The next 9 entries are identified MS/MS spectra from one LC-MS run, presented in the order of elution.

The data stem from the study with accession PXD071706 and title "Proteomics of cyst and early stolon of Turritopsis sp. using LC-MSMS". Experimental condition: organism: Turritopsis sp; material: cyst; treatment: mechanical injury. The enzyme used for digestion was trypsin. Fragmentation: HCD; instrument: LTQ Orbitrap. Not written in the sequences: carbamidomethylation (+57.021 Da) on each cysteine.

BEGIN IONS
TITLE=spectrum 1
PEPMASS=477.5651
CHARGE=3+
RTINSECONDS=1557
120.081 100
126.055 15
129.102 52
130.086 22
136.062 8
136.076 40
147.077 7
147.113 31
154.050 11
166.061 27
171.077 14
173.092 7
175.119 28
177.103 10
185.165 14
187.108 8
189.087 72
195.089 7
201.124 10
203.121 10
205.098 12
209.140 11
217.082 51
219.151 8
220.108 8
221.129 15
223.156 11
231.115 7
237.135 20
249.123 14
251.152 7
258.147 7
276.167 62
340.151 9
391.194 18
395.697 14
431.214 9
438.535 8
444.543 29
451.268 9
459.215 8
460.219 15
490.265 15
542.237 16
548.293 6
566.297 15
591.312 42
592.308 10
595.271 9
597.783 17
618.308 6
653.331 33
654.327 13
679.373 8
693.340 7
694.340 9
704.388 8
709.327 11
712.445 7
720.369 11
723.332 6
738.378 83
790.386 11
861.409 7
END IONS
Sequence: VHGFEAHSDYLR (confidence 99%)
Precursor mass error: -0.3 ppm
Peak identities: 175.12: y1 | 451.27: y3 | 566.30: y4 | 653.33: y5 | 790.39: y6 | 395.70: y6++ | 431.21: y7++ | 597.78: y10++ | 444.54: y11+++ | 237.14: b2 | 209.14: a2 | 120.08: imm(F) | 136.08: imm(Y)

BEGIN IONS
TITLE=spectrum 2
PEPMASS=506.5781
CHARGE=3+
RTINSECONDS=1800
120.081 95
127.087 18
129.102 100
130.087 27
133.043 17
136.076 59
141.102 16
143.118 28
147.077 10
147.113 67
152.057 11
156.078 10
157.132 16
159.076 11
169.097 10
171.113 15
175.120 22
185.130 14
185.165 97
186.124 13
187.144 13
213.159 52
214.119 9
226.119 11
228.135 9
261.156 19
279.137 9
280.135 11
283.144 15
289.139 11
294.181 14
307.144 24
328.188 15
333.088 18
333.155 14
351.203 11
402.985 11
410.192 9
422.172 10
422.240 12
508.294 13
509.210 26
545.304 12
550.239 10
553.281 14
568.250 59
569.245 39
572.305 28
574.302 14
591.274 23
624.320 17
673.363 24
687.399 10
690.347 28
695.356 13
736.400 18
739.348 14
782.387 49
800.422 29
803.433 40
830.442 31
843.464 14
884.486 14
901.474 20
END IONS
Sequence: SAHGTNPASAAMAGFK (confidence 99%)
Precursor mass error: +2.1 ppm
Peak identities: 147.11: y1 | 294.18: y2 | 351.20: y3 | 422.24: y4 | 553.28: y5 | 624.32: y6 | 695.36: y7 | 782.39: y8 | 159.08: b2 | 568.25: b6 | 333.16: b7++ | 129.10: y1-H2O | 130.09: y1-NH3 | 550.24: b6-H2O | 120.08: imm(F)

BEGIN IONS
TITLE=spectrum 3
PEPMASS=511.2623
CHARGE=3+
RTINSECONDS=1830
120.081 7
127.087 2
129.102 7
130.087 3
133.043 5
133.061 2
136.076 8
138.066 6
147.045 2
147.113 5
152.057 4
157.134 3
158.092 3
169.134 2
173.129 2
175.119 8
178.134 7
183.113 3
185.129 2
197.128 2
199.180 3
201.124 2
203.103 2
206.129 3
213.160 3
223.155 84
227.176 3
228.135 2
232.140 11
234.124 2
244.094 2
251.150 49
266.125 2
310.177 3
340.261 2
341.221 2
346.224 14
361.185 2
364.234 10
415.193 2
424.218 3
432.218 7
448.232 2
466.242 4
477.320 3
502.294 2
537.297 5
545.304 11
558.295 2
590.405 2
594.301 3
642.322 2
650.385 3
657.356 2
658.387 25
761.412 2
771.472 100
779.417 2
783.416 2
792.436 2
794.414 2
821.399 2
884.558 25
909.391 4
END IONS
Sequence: HQSLAGCQIINYK (confidence 90%)
Precursor mass error: +2.5 ppm
Peak identities: 147.11: y1 | 310.18: y2 | 424.22: y3 | 537.30: y4 | 650.39: y5 | 266.13: b2 | 466.24: b4 | 594.30: b6 | 129.10: y1-H2O | 130.09: y1-NH3 | 761.41: y6-NH3 | 448.23: b4-H2O | 133.04: imm(C(cam)) | 136.08: imm(Y)

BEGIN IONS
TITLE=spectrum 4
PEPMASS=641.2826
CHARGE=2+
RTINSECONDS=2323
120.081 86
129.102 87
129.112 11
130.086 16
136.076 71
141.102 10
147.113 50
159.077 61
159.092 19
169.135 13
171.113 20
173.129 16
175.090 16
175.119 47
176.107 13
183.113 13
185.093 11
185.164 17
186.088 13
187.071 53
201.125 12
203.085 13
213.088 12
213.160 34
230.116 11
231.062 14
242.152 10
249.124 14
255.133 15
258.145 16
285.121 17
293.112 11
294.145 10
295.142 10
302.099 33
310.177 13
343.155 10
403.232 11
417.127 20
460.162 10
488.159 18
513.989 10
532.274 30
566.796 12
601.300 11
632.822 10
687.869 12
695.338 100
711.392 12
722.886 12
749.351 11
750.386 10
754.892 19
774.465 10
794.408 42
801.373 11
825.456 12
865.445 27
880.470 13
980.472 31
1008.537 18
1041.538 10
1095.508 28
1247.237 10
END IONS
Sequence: DADDAVYELDR (confidence 99%)
Precursor mass error: -1.1 ppm
Peak identities: 175.12: y1 | 403.23: y3 | 532.27: y4 | 695.34: y5 | 794.41: y6 | 865.45: y7 | 980.47: y8 | 1095.51: y9 | 187.07: b2 | 302.10: b3 | 417.13: b4 | 488.16: b5 | 159.08: a2 | 171.11: internal AV | 231.06: internal DD | 293.11: internal YE | 129.11: imm(R) | 136.08: imm(Y)

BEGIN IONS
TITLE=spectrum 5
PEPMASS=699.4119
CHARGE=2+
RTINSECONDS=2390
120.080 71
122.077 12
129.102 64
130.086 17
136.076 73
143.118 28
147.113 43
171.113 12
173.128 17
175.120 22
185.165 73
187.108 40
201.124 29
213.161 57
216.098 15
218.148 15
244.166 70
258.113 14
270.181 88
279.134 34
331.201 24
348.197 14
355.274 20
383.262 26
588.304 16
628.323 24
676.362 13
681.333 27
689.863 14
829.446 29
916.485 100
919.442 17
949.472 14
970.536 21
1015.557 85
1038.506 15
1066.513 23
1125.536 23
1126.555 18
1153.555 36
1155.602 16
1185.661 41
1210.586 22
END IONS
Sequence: IVGIVSGALNNAAAK (confidence 99%)
Precursor mass error: +3.9 ppm
Peak identities: 147.11: y1 | 218.15: y2 | 588.30: y6 | 829.45: y9 | 916.49: y10 | 1015.56: y11 | 1185.66: y13 | 213.16: b2 | 270.18: b3 | 383.26: b4 | 129.10: y1-H2O | 130.09: y1-NH3 | 201.12: y2-NH3 | 185.17: a2 | 355.27: a4 | 143.12: internal GI-CO | 171.11: internal GI | 187.11: internal VS | 216.10: internal SGA

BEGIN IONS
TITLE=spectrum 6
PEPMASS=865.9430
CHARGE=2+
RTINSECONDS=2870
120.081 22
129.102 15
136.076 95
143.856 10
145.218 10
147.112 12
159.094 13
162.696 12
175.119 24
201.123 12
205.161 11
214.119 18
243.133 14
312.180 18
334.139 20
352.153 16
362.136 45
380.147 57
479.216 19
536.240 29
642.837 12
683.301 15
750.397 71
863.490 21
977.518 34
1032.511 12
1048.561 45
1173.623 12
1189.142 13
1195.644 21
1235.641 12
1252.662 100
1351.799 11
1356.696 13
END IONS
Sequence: (ac)-SSYVGFANLPNQVHR (confidence 99%)
Precursor mass error: +10.3 ppm
Peak identities: 175.12: y1 | 312.18: y2 | 750.40: y6 | 863.49: y7 | 977.52: y8 | 1048.56: y9 | 1195.64: y10 | 1252.66: y11 | 380.15: b3 | 479.22: b4 | 536.24: b5 | 683.30: b6 | 1235.64: y11-NH3 | 362.14: b3-H2O | 352.15: a3 | 120.08: imm(F) | 136.08: imm(Y)

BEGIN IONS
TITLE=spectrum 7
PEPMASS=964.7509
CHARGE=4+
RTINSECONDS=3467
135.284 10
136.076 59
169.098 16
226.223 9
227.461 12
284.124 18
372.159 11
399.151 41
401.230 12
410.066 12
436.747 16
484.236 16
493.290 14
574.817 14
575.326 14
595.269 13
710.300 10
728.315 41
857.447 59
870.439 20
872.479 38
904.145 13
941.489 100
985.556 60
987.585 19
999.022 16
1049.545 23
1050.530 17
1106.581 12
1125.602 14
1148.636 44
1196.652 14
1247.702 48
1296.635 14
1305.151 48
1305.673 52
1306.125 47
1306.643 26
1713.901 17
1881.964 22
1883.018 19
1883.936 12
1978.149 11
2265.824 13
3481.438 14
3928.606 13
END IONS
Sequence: KGSITSVQAIYVPADDLTDPAPATTFAHLDANTVLSR (confidence 90%)
Precursor mass error: +1.4 ppm
Peak identities: 1125.60: y10 | 1196.65: y11 | 1713.90: y16 | 857.45: y16++ | 1881.96: y18 | 941.49: y18++ | 999.02: y19++ | 1049.55: y20++ | 1305.15: y25++ | 870.44: y25+++ | 401.23: b8++ | 872.48: b9 | 436.75: b9++ | 985.56: b10 | 493.29: b10++ | 1148.64: b11 | 574.82: b11++ | 1247.70: b12 | 1296.64: y25-NH3++ | 169.10: b2-NH3 | 284.12: internal PAD | 399.15: internal PADD | 136.08: imm(Y)

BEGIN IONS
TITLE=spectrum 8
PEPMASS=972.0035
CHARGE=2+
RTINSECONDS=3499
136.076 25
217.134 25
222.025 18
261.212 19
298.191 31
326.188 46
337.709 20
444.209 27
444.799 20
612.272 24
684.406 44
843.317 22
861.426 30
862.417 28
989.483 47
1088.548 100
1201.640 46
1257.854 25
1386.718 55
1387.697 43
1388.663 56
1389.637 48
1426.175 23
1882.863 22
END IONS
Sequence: ISGADINAIVQEAGMQAVR (confidence 90%)
Precursor mass error: -0.9 ppm
Peak identities: 861.43: y8 | 989.48: y9 | 1088.55: y10 | 1201.64: y11 | 1386.72: y13 | 444.21: b5

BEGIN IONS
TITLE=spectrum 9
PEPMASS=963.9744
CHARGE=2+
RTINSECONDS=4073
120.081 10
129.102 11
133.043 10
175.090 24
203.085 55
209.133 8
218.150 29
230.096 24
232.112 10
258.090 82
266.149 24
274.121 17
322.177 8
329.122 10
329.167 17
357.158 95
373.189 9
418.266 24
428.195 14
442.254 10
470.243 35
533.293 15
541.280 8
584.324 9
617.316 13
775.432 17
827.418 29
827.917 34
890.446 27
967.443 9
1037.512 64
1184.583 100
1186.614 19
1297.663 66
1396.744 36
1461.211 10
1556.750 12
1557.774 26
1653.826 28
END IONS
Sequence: MAAPCVLFFDELDSIAK (confidence 99%)
Precursor mass error: +3.9 ppm
Peak identities: 218.15: y2 | 418.27: y4 | 533.29: y5 | 775.43: y7 | 890.45: y8 | 1184.58: y10 | 1297.66: y11 | 1396.74: y12 | 1556.75: y13 | 1653.83: y14 | 827.42: y14++ | 203.09: b2 | 274.12: b3 | 1037.51: b9 | 129.10: y1-H2O | 175.09: a2 | 230.10: internal PC-CO | 258.09: internal PC | 357.16: internal PCV | 373.19: internal CVL | 428.20: internal APCV | 470.24: internal PCVL | 617.32: internal PCVLF | 120.08: imm(F) | 133.04: imm(C(cam)) | 827.92: y14++ 13C